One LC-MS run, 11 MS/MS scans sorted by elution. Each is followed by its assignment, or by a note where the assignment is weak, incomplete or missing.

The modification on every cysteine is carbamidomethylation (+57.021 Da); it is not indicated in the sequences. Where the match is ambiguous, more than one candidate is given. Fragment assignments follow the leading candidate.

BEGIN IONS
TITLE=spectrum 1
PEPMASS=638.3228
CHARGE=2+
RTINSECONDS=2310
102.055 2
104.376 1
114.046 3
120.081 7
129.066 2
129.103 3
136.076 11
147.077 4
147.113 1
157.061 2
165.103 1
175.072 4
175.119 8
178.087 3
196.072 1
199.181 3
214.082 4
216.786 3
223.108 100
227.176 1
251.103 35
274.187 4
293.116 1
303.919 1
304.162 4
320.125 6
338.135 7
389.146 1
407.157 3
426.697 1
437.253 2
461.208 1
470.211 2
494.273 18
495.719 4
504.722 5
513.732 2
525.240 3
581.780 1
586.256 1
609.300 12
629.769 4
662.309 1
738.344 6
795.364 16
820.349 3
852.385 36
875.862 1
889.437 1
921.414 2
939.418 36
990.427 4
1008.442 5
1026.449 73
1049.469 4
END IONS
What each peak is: 175.12 [y1]; 304.16 [y2]; 662.31 [y5]; 889.44 [y7]; 1049.47 [y8]; 525.24 [y8²⁺]; 581.78 [y9²⁺]; 227.18 [b2]; 199.18 [a2]; 102.06 [imm(E)]
Shortlist: {"IICNLKDDER": "90%"}
Elemental formula: C52H90N16O19S; Theoretical neutral mass: 1274.6289 Da; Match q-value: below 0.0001; Neutral mass: 1274.631 Da
Likely also present: SYSSGGEDGYVR [z=2] - 251.10 [b2]; 274.19 [y2]; 338.14 [b3]; 437.25 [y3]; 494.27 [y4]; 609.30 [y5]; 738.34 [y6]; 795.36 [y7]; 852.39 [y8]; 939.42 [y9]; 1026.45 [y10]

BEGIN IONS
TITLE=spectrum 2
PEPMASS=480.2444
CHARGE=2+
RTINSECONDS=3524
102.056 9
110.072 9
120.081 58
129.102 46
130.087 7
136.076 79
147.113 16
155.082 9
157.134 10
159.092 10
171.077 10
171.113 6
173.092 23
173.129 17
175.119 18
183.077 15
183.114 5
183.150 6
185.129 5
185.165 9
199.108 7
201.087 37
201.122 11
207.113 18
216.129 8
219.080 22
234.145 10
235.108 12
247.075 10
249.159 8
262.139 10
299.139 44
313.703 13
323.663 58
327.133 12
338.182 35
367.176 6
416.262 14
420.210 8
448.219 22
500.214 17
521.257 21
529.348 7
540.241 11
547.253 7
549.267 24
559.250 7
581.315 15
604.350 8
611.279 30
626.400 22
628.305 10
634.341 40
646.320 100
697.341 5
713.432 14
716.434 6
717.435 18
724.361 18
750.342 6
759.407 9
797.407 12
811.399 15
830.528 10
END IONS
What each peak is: 147.11 [y1]; 262.14 [y2]; 448.22 [y3]; 549.27 [y4]; 646.32 [y5]; 323.66 [y5²⁺]; 759.41 [y6]; 201.09 [b2]; 129.10 [y1-H2O]; 130.09 [y1-NH3]; 628.31 [y5-H2O]; 183.08 [b2-H2O]; 102.06 [a1]; 173.09 [a2]; 500.21 [int PTWD]; 159.09 [imm(W)]
Shortlist: {"EALPTWDK": "99%"}
Elemental formula: C44H66N10O14; Theoretical neutral mass: 958.4760 Da; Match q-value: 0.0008; Neutral mass: 958.474 Da
Likely also present: FSIASDYR [z=2] - 175.12 [y1]; 235.11 [b2]; 338.18 [y2]; 540.24 [y4]; 611.28 [y5]; 724.36 [y6]; 811.40 [y7]

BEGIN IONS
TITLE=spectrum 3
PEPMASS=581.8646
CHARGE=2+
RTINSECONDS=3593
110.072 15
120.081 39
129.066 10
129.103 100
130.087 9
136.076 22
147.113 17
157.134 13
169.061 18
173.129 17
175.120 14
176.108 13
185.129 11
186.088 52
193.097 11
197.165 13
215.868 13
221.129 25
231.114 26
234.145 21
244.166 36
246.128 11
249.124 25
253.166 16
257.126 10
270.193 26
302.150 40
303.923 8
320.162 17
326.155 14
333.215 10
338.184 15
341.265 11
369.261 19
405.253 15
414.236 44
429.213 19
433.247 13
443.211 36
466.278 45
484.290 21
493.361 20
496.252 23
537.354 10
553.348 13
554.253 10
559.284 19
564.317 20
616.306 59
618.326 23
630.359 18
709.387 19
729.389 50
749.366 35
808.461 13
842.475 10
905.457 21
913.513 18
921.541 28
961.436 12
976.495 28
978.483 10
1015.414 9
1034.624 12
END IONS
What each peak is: 147.11 [y1]; 709.39 [y7]; 808.46 [y8]; 921.54 [y9]; 1034.62 [y10]; 129.10 [y1-H2O]; 130.09 [y1-NH3]; 120.08 [imm(F)]
Shortlist: {"KLLVFTASGVK": "85%", "something unlisted": "15%"}
Elemental formula: C55H95N13O14; Theoretical neutral mass: 1161.7121 Da; Neutral mass: 1161.715 Da
Likely also present: FTAIIGPNGSGK [z=2] - 249.12 [b2]; 320.16 [b3]; 433.25 [b4]; 559.28 [y6]; 616.31 [y7]; 729.39 [y8]; 842.48 [y9]; 913.51 [y10]

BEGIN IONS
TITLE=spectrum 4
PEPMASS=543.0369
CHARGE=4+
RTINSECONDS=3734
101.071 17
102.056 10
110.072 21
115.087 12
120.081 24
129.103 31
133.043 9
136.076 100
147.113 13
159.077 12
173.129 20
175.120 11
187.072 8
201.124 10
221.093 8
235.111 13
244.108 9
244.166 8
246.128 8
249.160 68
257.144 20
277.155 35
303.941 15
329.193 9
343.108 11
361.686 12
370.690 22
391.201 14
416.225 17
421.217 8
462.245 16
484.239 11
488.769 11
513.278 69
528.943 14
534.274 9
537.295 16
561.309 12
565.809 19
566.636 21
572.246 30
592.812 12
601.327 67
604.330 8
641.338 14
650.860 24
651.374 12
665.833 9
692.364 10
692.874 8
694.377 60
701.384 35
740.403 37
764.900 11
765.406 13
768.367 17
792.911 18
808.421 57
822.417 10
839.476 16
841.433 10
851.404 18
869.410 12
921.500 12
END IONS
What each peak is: 175.12 [y1]; 329.19 [y3]; 416.23 [y4]; 513.28 [y5]; 257.14 [y5²⁺]; 641.34 [y6]; 740.40 [y7]; 839.48 [y8]; 488.77 [y9²⁺]; 537.30 [y10²⁺]; 565.81 [y11²⁺]; 601.33 [y12²⁺]; 650.86 [y13²⁺]; 701.38 [y14²⁺]; 187.07 [b2]; 572.25 [b5]; 768.37 [b7]; 869.41 [b8]; 665.83 [b13²⁺]; 764.90 [b15²⁺]; 592.81 [y12-NH3²⁺]; 692.87 [y14-NH3²⁺]; 851.40 [b8-H2O]; 159.08 [a2]; 173.13 [int VT-CO]; 201.12 [int VT]; 101.07 [imm(Q)]; 102.06 [imm(E)]; 110.07 [imm(H)]; 120.08 [imm(F)]; 765.41 [b15²⁺ isotope]
Shortlist: {"GEFHTPVTVAGPHVVQPSGPR": "99%"}
Elemental formula: C97H149N29O28; Theoretical neutral mass: 2168.1127 Da; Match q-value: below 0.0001; Neutral mass: 2168.118 Da

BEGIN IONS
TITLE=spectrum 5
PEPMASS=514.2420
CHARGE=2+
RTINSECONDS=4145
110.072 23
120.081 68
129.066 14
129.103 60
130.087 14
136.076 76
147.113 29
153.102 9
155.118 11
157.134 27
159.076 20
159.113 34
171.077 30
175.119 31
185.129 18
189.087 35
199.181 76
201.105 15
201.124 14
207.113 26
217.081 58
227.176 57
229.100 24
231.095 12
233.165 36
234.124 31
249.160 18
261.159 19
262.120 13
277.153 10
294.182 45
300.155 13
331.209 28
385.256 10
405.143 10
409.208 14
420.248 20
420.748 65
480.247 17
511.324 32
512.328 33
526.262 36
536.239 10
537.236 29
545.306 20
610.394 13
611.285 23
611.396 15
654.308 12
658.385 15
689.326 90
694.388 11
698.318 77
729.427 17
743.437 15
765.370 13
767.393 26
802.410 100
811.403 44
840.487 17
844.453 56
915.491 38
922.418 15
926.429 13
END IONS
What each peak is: 147.11 [y1]; 294.18 [y2]; 409.21 [y3]; 480.25 [y4]; 611.29 [y5]; 698.32 [y6]; 811.40 [y7]; 926.43 [y8]; 217.08 [b2]; 129.10 [y1-H2O]; 130.09 [y1-NH3]; 277.15 [y2-NH3]; 189.09 [a2]; 405.14 [int SMAD]; 120.08 [imm(F)]
Shortlist: {"TDISMADFK": "99%"}
Elemental formula: C44H70N10O16S; Theoretical neutral mass: 1026.4692 Da; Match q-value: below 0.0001; Neutral mass: 1026.469 Da

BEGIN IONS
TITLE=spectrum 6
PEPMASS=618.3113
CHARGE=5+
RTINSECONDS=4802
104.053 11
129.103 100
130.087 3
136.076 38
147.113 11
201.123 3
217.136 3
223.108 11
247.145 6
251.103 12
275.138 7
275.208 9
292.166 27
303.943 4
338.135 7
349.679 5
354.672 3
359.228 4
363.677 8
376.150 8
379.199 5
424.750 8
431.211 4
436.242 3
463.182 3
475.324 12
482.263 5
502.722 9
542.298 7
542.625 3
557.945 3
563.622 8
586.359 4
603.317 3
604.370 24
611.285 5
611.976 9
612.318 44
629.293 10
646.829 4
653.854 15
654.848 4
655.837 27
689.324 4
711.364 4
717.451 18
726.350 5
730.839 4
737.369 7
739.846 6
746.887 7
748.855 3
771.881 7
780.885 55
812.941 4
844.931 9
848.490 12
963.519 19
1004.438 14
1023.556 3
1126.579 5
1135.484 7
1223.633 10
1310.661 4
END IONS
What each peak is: 1023.56 [y8]; 653.85 [y11²⁺]; 436.24 [y11³⁺]; 711.36 [y12²⁺]; 746.89 [y13²⁺]; 748.86 [b14²⁺]; 689.32 [b13-H2O²⁺]; 739.85 [b14-H2O²⁺]
Shortlist: {"KIAQNDHDLGDTSTVADPSVINHLFSHR": "60%", "something unlisted": "40%"}
Neutral mass: 3086.520 Da
Likely also present: YKSYSPYDMLESIKK [z=3] - 147.11 [y1]; 275.21 [y2]; 292.17 [b2]; 379.20 [b3]; 475.32 [y4]; 604.37 [y5]; 629.29 [b5]; 717.45 [y6]; 726.35 [b6]; 848.49 [y7]; 963.52 [y8]; 1004.44 [b8]; 1126.58 [y9]; 1135.48 [b9]; 1223.63 [y10]; 1310.66 [y11]

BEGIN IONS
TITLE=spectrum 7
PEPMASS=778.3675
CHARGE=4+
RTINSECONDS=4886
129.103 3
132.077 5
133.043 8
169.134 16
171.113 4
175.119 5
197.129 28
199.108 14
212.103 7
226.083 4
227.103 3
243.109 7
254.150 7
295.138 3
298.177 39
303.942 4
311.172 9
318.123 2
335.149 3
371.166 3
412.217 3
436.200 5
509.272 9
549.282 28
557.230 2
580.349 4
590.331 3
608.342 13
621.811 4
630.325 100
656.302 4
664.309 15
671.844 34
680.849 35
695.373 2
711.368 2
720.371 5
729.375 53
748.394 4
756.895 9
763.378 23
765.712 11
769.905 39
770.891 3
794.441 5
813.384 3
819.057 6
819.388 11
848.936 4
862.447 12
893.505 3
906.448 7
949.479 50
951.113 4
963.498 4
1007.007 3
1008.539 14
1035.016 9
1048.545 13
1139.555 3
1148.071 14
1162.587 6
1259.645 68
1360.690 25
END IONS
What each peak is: 175.12 [y1]; 748.39 [y12²⁺]; 848.94 [y14²⁺]; 906.45 [y15²⁺]; 1035.02 [y18²⁺]; 1148.07 [y20²⁺]; 765.71 [y20³⁺]; 819.06 [y21³⁺]; 243.11 [b2]; 371.17 [b3]; 557.23 [b5]; 656.30 [b6]; 1139.56 [y20-NH3²⁺]; 226.08 [b2-NH3]; 133.04 [imm(C(cam))]; 819.39 [y21³⁺ isotope]
Shortlist: {"NQQEGVCPEGSIDNSPVKWCALSHLER": "90%"}
Elemental formula: C130H204N40O45S2; Theoretical neutral mass: 3109.4346 Da; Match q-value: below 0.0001; Neutral mass: 3109.441 Da
Likely also present: VPTPNVSVVDLTCR [z=2] - 197.13 [b2]; 298.18 [b3]; 335.15 [y2]; 436.20 [y3]; 509.27 [b5]; 549.28 [y4]; 608.34 [b6]; 664.31 [y5]; 695.37 [b7]; 763.38 [y6]; 794.44 [b8]; 862.45 [y7]; 893.51 [b9]; 949.48 [y8]; 1008.54 [b10]; 1048.55 [y9]; 1162.59 [y10]; 1259.65 [y11]; 1360.69 [y12]

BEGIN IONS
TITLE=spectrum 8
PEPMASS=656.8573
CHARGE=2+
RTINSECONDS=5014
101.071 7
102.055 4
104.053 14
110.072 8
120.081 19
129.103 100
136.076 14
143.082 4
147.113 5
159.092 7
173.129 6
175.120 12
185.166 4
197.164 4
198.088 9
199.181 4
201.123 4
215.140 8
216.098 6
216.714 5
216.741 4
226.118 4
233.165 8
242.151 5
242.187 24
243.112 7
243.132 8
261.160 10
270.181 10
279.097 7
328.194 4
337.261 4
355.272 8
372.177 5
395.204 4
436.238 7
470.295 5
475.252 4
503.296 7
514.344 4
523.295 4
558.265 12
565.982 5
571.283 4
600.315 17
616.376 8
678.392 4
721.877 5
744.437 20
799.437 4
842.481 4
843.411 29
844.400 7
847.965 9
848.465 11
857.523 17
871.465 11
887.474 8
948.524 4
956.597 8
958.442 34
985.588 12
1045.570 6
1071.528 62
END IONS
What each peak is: 175.12 [y1]; 395.20 [y3]; 558.27 [y4]; 843.41 [y6]; 958.44 [y7]; 1071.53 [y8]; 600.32 [y9²⁺]; 242.19 [b2]; 355.27 [b3]; 470.30 [b4]; 337.26 [b3-H2O]; 136.08 [imm(Y)]; 159.09 [imm(W)]
Shortlist: {"LKLDWVYGYR": "99%"}
Elemental formula: C64H93N15O15; Theoretical neutral mass: 1311.6976 Da; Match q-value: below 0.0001; Neutral mass: 1311.700 Da
Likely also present: GSALQLQLSQLR [z=2] - 216.10 [b3]; 503.30 [y4]; 616.38 [y5]; 744.44 [y6]; 857.52 [y7]

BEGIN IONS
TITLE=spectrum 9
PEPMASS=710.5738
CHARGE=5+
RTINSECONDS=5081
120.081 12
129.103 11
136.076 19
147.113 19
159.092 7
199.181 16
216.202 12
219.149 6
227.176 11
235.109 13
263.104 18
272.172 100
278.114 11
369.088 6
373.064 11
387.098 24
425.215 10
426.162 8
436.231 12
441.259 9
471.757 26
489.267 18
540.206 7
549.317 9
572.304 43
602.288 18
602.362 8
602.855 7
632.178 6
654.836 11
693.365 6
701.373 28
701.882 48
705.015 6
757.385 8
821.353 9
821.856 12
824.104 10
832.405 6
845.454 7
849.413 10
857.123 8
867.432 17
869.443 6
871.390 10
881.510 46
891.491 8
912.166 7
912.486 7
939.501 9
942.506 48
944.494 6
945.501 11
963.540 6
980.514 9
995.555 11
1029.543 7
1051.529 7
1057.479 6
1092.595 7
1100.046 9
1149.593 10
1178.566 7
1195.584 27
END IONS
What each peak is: 272.17 [y2]; 602.29 [y5]; 944.49 [y8]; 757.39 [y20³⁺]; 824.10 [y22³⁺]; 857.12 [y23³⁺]; 436.23 [b4]; 549.32 [b5]; 867.43 [b9]; 980.51 [b10]; 945.50 [b27³⁺]; 849.41 [b9-H2O]; 425.22 [b9-H2O²⁺]; 1149.59 [b12-NH3]
Shortlist: {"HAQVISSSGIVSLGIGDRNIDRTDLQTITNDPR": "90%"}
Elemental formula: C148H250N48O53; Theoretical neutral mass: 3547.8343 Da; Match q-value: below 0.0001; Neutral mass: 3547.833 Da
Likely also present: DFYNPLVPEAQK [z=2] - 147.11 [y1]; 263.10 [b2]; 540.21 [b4]; 572.30 [y5]; 881.51 [y8]; 995.56 [y9]

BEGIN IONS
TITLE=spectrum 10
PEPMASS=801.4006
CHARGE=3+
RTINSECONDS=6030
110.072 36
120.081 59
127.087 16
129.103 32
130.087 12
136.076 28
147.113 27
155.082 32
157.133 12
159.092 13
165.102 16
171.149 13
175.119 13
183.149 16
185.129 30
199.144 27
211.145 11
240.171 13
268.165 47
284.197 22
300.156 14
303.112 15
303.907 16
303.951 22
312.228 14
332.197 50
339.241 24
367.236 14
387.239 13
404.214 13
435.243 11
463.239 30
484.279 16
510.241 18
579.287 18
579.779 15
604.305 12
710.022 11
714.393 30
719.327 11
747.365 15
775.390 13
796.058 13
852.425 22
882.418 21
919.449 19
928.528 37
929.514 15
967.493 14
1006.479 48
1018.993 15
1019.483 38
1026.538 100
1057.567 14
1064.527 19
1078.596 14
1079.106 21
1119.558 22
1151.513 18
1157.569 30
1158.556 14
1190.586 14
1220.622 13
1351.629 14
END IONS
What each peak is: 147.11 [y1]; 404.21 [y4]; 882.42 [y8]; 1019.48 [y9]; 510.24 [y9²⁺]; 129.10 [y1-H2O]; 130.09 [y1-NH3]; 1119.56 [y20-NH3²⁺]; 110.07 [imm(H)]; 120.08 [imm(F)]; 136.08 [imm(Y)]; 159.09 [imm(W)]
Shortlist: {"FQGHSVSLWDLLHSEYVGAEK": "60%", "something unlisted": "40%"}
Neutral mass: 2401.180 Da
Likely also present: LAVEALSSLDGDLSGR [z=2] - 175.12 [y1]; 185.13 [b2]; 284.20 [b3]; 484.28 [b5]; 604.31 [y6]; 719.33 [y7]; 919.45 [y9]; 1006.48 [y10]

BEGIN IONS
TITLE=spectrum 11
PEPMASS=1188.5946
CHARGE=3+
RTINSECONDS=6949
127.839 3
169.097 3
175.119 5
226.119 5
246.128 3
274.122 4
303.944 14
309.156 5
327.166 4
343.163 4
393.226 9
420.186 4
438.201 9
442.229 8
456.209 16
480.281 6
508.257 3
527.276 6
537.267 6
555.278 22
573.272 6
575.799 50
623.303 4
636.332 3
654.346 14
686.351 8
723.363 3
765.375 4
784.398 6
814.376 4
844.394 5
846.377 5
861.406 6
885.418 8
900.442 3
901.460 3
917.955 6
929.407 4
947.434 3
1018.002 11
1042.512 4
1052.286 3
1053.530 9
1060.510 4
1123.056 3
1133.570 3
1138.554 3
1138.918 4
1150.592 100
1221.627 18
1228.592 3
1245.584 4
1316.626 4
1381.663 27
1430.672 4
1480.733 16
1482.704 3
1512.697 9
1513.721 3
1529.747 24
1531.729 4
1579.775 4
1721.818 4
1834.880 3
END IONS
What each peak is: 175.12 [y1]; 393.23 [y3]; 508.26 [y4]; 784.40 [y6]; 1053.53 [y9]; 527.28 [y9²⁺]; 1150.59 [y10]; 575.80 [y10²⁺]; 1221.63 [y11]; 1381.66 [y12]; 1480.73 [y13]; 1579.78 [y14]; 1018.00 [y19²⁺]; 274.12 [b2]; 573.27 [b5]; 686.35 [b6]; 846.38 [b7]; 947.43 [b8]; 1060.51 [b9]; 1245.58 [b11]; 1316.63 [b12]; 1430.67 [b13]; 1529.75 [b14]; 1133.57 [y10-NH3]; 929.41 [b8-H2O]; 1042.51 [b9-H2O]; 1228.59 [b11-NH3]; 1512.70 [b14-NH3]; 246.13 [a2]; 169.10 [int PA]; 226.12 [int PAG]; 327.17 [int PAGT]; 456.21 [int PAGTE]; 555.28 [int PAGTEV]
Shortlist: {"CLGELICTLNAANVPAGTEVVCAPPTAYIDFAR": "90%"}
Elemental formula: C155H247N41O49S3; Theoretical neutral mass: 3562.7258 Da; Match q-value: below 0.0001; Neutral mass: 3562.762 Da

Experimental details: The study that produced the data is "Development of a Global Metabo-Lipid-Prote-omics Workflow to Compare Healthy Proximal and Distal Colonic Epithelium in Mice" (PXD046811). The origin of the sample is Mus musculus. Recorded for this sample: genotype: wild type; health: healthy. Enzymatic digestion was performed using trypsin. The mass spectrometer used was Q Exactive HF-X, with HCD as the fragmentation method.